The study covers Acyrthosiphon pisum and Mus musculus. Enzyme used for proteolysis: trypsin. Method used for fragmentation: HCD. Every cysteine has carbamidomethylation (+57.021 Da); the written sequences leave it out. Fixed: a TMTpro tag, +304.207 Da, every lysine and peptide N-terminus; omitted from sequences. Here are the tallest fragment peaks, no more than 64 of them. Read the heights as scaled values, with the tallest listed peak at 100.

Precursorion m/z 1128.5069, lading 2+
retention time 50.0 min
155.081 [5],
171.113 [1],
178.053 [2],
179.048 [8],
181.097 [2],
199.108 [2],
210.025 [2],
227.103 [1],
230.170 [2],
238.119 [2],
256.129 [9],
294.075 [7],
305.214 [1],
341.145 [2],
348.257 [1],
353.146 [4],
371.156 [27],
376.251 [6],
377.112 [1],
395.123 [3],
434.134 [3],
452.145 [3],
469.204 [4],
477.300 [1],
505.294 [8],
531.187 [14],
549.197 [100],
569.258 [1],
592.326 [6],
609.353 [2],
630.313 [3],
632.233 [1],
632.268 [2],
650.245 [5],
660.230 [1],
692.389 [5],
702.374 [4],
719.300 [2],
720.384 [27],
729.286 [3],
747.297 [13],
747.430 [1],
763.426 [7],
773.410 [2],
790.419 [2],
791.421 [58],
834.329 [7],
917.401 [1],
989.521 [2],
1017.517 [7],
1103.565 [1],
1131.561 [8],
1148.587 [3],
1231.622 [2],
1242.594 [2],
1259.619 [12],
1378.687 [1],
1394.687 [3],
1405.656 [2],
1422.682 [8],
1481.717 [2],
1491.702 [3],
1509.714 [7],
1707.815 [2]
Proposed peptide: AESQAPENQYSPTPGTDC
Conf.: 99%
Calculated monoisotopic mass: 2254.9973 Da
Error: +0.9 ppm
Protein match: Complement component C1q receptor (Cd93, O89103)
Residues the ladder does not order: P6-E7
What each peak is:
179.048  y1
294.075  y2
395.123  y3
452.145  y4
549.197  y5
650.245  y6
747.297  y7
834.329  y8
376.251  b1
505.294  b2
592.326  b3
720.384  b4
791.421  b5
1017.517  b7
1131.561  b8
1259.619  b9
1422.682  b10
1509.714  b11
1707.815  b13
377.112  y3-H2O
434.134  y4-H2O
531.187  y5-H2O
632.233  y6-H2O
729.286  y7-H2O
702.374  b4-H2O
773.410  b5-H2O
1242.594  b9-NH3
1405.656  b10-NH3
1491.702  b11-H2O
348.257  a1
477.300  a2
692.389  a4
763.426  a5
989.521  a7
1103.565  a8
1231.622  a9
1394.687  a10
1481.717  a11
155.081  PG internal
171.113  PT-CO internal
181.097  PT-H2O internal
199.108  PT internal
227.103  PE internal
238.119  TPG-H2O internal
256.129  TPG internal
341.145  PEN internal
371.156  PGTD internal
469.204  PENQ internal
569.258  PTPGTD internal
632.268  PENQY internal
719.300  PENQYS internal
305.214  whole tag